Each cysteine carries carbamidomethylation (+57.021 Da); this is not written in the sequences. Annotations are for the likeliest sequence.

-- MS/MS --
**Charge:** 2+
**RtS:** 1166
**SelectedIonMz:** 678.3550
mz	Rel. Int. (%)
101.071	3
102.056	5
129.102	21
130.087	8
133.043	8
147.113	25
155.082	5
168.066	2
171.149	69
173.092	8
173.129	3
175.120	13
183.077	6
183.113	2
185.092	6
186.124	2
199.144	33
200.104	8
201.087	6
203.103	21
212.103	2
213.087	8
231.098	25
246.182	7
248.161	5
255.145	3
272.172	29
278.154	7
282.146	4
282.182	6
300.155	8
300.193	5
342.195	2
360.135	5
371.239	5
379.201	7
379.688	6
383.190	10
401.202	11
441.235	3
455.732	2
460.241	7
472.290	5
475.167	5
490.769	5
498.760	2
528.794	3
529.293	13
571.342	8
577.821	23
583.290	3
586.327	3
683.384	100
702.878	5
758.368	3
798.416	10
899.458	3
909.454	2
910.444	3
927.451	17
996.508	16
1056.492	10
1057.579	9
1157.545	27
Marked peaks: 175.120 y1 +R, 272.172 y2 +P, 371.239 y3 +V, 472.290 y4 +T, 586.327 y5 +N, 683.384 y6 +P, 342.195 y6²⁺, 798.416 y7 +D, 927.451 y8 +E, 1056.492 y9 +E, 1157.545 y10 +T, 199.144 b2 +VV, 300.193 b3 +T, 255.145 y2-NH3, 909.454 y8-H2O, 282.182 b3-H2O, 171.149 a2, 185.092 int(DP-CO), 203.103 int(TE-CO), 212.103 int(PN), 213.087 int(DP), 231.098 int(TE), 475.167 int(TEED), 102.056 imm. E
Ranking:
1) VVTEEDPNTVPR 90%
Formula: C57H94N16O22 | Monoisotopic mass: 1354.6729 Da | Precursor error: +16.6 ppm | Source protein: Gasdermin E (GSDME, A0ABI7XVF2) | Position in protein: 468-479 | Species: Felis catus

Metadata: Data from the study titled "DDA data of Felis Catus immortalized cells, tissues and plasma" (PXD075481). The sample derives from Felis catus. Experimental condition: material: brain tissue; health: healthy. Protease used: trypsin. Instrument and fragmentation method: Q Exactive HF, HCD.